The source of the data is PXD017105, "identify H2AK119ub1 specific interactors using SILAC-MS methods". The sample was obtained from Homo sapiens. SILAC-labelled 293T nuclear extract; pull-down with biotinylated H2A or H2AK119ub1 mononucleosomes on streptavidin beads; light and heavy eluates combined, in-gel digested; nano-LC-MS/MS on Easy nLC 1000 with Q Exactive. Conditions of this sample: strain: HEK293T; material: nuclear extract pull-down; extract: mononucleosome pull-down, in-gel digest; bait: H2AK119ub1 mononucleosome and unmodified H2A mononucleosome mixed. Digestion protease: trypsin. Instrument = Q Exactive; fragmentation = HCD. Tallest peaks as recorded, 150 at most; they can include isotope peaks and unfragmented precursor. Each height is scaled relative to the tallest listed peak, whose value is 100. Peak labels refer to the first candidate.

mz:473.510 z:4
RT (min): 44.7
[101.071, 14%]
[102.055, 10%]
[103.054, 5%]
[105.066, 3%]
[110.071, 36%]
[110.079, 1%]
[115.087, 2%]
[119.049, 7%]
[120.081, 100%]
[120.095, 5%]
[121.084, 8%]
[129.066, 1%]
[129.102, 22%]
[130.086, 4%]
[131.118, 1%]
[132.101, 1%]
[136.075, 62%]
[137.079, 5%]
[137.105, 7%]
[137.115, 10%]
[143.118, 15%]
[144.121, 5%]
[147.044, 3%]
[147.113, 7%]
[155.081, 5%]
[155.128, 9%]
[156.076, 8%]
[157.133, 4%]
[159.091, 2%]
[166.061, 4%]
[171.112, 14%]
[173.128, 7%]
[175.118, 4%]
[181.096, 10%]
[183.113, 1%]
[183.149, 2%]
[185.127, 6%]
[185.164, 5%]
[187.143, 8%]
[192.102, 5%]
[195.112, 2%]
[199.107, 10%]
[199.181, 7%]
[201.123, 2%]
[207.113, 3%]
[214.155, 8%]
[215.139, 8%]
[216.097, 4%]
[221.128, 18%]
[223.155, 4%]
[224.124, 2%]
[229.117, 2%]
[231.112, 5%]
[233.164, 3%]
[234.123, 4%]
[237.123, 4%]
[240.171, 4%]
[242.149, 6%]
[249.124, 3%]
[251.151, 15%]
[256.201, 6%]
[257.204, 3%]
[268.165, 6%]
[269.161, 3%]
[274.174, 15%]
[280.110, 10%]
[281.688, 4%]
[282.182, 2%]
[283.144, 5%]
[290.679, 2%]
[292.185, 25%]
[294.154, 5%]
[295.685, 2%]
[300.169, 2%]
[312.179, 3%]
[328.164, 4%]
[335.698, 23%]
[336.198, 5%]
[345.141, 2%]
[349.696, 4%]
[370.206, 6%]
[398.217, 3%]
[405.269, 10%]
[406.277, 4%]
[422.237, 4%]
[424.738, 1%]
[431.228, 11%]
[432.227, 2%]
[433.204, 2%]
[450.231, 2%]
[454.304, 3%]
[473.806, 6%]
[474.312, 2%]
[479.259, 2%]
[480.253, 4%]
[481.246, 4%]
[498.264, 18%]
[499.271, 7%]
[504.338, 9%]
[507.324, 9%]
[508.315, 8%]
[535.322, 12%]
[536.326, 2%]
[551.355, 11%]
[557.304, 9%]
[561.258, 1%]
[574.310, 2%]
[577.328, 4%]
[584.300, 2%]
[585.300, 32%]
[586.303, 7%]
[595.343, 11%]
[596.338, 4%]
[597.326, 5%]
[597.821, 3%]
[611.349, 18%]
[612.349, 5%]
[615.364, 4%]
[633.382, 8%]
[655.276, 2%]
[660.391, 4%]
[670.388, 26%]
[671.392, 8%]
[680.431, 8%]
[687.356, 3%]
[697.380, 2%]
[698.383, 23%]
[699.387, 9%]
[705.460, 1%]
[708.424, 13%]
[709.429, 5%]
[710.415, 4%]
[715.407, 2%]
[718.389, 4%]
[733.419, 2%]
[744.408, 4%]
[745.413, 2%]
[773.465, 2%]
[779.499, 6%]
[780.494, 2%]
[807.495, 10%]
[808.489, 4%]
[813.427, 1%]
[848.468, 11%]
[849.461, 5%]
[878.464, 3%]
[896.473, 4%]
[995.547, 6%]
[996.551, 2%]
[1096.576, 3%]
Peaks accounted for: y1 at 155.13, y2 at 292.19, y3 at 405.27, y4 at 504.34, y5 at 633.38, y7 at 848.47, y7²⁺ at 424.74, y8 at 995.55, y8²⁺ at 498.26, y9 at 1096.58, y10²⁺ at 597.33, b3 at 431.23, b5 at 585.30, b6 at 698.38, b6²⁺ at 349.70, b7²⁺ at 398.22, b8 at 896.47, y1-H2O at 137.12, y2-H2O at 274.17, y5-H2O at 615.36, y6-NH3 at 744.41, b3-H2O²⁺ at 207.11, b8-H2O at 878.46, a2 at 237.12, a5 at 557.30, a6 at 670.39, internal GL-CO at 143.12, internal PG at 155.08, internal GL at 171.11, internal PT-H2O at 181.10, internal PT at 199.11, internal EV-CO at 201.12, internal SQ at 216.10, internal TF-CO at 221.13, internal LH-CO at 223.16, internal EV at 229.12, internal TF-H2O at 231.11, internal TR[Label:13C(6)15N(4)]-CO at 240.17, internal TF at 249.12, internal LH at 251.15, internal TR[Label:13C(6)15N(4)] at 268.17, internal SQE at 345.14, internal TR[Label:13C(6)15N(4)]PG at 422.24, internal PTFS at 433.20, internal EVLH at 479.26, immonium Q at 101.07, immonium E at 102.06, immonium H at 110.07, immonium F at 120.08, immonium Y at 136.08, immonium F M+1 at 121.08, immonium Y M+1 at 137.08, b5 M+1 at 586.30, a6 M+1 at 671.39, b6 M+1 at 699.39, y6-NH3 M+1 at 745.41, y8 M+1 at 996.55
ID: YTR[Label:13C(6)15N(4)]PGLPTFSQEVLHK[Label:13C(6)15N(2)]
Confidence in the match: 0.99
Also possible: none close
Modifications: a heavy SILAC label on R3 and a heavy SILAC label on K16 | Share of listed intensity explained: 59% | Cleavages seen: 11 of 15 | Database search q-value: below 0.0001 | Protein: Zinc finger protein 512 (ZNF512, Q96ME7) | Taxon: Homo sapiens